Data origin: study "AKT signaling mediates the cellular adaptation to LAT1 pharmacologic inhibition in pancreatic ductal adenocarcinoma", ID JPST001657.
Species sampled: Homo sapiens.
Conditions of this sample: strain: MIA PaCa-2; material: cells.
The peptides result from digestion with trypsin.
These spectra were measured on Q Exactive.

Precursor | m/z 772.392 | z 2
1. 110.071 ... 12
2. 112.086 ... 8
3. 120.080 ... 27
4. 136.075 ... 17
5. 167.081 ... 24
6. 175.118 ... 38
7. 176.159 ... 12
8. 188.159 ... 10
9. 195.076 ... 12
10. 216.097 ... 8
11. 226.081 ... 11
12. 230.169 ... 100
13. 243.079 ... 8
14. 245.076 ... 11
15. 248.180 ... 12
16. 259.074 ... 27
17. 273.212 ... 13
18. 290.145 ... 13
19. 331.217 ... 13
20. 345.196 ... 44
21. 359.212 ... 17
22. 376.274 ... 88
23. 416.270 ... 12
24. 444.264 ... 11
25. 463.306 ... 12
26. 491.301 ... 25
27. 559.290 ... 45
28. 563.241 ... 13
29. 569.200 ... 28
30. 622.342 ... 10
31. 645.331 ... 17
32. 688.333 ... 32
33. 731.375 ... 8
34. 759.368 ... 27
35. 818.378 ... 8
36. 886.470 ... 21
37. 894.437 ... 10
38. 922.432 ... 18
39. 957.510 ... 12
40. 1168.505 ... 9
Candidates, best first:
1) (+229.16)-DVDEAYMN(+0.98)K(+229.16)	99%
Modifications: a TMT 6/10/11-plex tag on the N-terminus, deamidation on N8 and a TMT 6/10/11-plex tag on K9
Molecular formula: C61[13C]8H108N12[15N]2O23S
Intensity explained: 55%
Backbone bonds with an ion: 8 of 8
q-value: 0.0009
Protein's organism: Homo sapiens
Observed mass: 1542.769 Da
Peak annotations:
376.274 y1
491.301 y2
622.342 y3
345.196 b1
444.264 b2
559.290 b3
688.333 b4
759.368 b5
922.432 b6
1168.505 b8
416.270 a2
731.375 a5
894.437 a6
245.076 int. DE
136.075 imm. Y
230.169 tag ion